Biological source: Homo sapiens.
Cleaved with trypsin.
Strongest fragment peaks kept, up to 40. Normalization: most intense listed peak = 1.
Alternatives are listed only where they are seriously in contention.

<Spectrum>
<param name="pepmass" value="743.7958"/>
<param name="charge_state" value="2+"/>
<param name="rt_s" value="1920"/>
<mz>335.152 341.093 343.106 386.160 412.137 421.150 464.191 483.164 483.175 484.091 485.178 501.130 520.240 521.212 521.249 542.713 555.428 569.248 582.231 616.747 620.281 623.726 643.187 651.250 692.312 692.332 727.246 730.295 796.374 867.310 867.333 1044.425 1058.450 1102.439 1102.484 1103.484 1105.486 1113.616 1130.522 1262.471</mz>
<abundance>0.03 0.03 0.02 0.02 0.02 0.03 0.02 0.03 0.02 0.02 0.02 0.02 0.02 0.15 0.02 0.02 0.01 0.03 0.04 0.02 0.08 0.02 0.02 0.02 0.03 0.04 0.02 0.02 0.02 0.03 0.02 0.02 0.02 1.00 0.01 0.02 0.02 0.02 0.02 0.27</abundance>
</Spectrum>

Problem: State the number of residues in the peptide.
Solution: Residue count: 12.

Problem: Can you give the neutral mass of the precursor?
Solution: Neutral mass: 1485.577 Da; formula: (m/z − 1.00728) × 2.

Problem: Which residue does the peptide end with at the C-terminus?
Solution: Arginine, i.e. R.

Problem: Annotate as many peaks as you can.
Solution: 335.152 -> y2, 464.191 -> y3, 521.212 -> y4, 620.281 -> y5, 1102.439 -> y9, 1262.471 -> y10, 867.310 -> b7, 542.713 -> y9-H2O++, 483.164 -> internal PY[Phospho]AA, 485.178 -> internal Y[Phospho]AAV, 582.231 -> internal PY[Phospho]AAV

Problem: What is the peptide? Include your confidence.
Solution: [Gln->pyro-Glu]-QLC[Carbamidomethyl]PY[Phospho]AAVGEC[Carbamidomethyl]R, probability 99%

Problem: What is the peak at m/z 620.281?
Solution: The signal at m/z 620.281 is annotated y5: the last 5 residues (VGECR), charge 1+.